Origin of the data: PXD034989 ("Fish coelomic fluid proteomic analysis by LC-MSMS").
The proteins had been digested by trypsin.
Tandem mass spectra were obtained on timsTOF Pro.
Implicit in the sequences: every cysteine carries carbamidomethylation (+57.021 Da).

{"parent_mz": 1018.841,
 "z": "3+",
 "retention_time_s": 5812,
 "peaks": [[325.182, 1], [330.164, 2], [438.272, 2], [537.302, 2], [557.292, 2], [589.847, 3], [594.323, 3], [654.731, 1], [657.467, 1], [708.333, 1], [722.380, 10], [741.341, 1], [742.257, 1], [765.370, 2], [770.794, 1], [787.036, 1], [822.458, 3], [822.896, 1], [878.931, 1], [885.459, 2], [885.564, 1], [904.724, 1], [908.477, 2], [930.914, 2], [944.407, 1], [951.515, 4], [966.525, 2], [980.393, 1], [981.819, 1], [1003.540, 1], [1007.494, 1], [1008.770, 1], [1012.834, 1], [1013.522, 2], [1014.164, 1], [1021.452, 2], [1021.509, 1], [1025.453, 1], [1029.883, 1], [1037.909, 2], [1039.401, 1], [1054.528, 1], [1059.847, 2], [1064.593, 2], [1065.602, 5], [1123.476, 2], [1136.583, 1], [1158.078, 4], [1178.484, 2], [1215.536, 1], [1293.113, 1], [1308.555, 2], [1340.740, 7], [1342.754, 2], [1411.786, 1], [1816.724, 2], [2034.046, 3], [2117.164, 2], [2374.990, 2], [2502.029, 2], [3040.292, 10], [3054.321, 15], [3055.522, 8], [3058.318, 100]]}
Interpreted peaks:
mz,ion
537.302,y4
594.323,y5 +G
722.380,y7 +GA
908.477,y9 +SV
1136.583,y11 +ID
438.272,b5
822.458,b9
951.515,b10 +E
1064.593,b11 +I
1340.740,b13 +LY
1411.786,b14 +A
930.914,y17-NH3++
1012.834,prec-H2O+++
Top hit: LPAGVPSSLEILYADYNDIDSVGAGYLNK, probability 0.90
Calculated mass: 3053.5233 Da
Matched intensity: 15%
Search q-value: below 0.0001
Observed mass: 3053.501 Da
Residues the ladder does not order: L1-V5, P6-L9, L12-Y13, D15-D18, I19-D20, S21-V22, G23-A24, Y26-K29